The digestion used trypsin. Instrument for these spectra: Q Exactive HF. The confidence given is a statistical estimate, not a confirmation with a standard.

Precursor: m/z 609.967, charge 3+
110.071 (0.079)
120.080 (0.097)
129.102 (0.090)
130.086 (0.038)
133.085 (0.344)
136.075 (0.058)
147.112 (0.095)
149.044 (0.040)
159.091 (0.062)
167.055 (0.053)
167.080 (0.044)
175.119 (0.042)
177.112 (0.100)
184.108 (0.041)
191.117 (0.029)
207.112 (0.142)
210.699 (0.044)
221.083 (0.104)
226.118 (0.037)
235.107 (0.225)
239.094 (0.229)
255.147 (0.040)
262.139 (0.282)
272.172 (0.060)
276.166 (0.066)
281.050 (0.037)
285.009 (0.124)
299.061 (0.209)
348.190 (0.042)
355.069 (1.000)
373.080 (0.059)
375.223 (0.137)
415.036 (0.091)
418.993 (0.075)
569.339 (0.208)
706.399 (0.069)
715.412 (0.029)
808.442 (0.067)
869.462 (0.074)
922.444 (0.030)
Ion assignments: y(1) 175.119, y(2) 272.172, y(5) 569.339, y(6) 706.399, y(7) 869.462, y(2)-NH3 255.147, y(5)-H2O²⁺ 276.166, immonium H 110.071, immonium Y 136.075, immonium W 159.091
Leading candidate: QMVGWDEIYHPSLPR, probability 90%
Modifications: none | Calculated monoisotopic mass: 1826.8774 Da | Share of listed intensity explained: 16% | Bond coverage: 5 of 14 | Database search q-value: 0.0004 | Observed mass: 1826.879 Da | Residues whose order the peaks leave open: Q1-I8, P11-L13